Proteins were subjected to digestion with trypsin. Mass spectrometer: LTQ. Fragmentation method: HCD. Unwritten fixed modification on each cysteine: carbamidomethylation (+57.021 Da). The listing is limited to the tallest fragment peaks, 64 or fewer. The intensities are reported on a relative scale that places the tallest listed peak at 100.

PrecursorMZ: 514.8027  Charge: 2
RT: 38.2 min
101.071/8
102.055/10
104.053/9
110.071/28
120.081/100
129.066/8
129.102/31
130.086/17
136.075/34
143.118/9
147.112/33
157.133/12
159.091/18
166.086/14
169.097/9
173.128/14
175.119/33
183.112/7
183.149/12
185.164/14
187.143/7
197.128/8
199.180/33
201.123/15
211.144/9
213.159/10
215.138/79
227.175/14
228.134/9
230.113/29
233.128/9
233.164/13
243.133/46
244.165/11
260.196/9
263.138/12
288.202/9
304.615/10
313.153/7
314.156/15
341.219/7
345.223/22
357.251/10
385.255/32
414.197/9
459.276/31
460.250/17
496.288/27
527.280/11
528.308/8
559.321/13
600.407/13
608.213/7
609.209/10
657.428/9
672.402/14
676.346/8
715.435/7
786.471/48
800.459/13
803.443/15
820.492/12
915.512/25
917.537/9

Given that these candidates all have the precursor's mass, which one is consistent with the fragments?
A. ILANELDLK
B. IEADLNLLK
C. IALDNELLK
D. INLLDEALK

B, sequence IEADLNLLK. Matched b and y ion counts: 4 for A, 8 for B, 4 for C and 5 for D.

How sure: 0.99
Fragment matches: immonium E (102.055); y(1)-H2O (129.102); y(1)-NH3 (130.086); y(1) (147.112); a(2) (215.138); b(2) (243.133); y(4)++ (244.165); y(2) (260.196); int. LNL (341.219); int. ADLN (414.197); y(5) (600.407); y(6) (715.435); y(7) (786.471); y(8) (915.512)